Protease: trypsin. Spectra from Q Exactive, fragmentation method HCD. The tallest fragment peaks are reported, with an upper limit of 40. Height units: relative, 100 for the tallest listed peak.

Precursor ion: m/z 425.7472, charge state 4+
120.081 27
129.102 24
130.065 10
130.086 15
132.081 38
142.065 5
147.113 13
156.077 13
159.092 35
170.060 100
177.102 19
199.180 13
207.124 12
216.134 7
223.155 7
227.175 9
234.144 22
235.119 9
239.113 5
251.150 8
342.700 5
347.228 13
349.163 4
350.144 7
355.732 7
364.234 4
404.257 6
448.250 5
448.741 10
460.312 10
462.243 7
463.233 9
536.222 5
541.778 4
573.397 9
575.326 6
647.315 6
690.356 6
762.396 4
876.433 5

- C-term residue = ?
  Lysine, i.e. K.

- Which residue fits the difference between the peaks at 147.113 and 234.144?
  A gap of 87.031 fits serine (S), residue mass 87.032.

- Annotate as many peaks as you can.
  y1+ = 147.113, y2+ = 234.144, y3+ = 347.228, y4+ = 460.312, y5+ = 573.397, y6++ = 355.732, y7++ = 404.257, y1-H2O+ = 129.102, y1-NH3+ = 130.086, y2-H2O+ = 216.134, b4-NH3+ = 536.222, b6-NH3+ = 762.396, b7-NH3+ = 876.433, NPH internal = 349.163, HLI internal = 364.234, INPH internal = 462.243, immonium W = 159.092

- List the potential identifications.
  WQTHLINPHIILSK
Assignment confidence: 0.99
Next best: -

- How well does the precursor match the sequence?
  The deviation from the calculated m/z of 425.7465 is +1.6 ppm.

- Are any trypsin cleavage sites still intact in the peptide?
  Count: 0.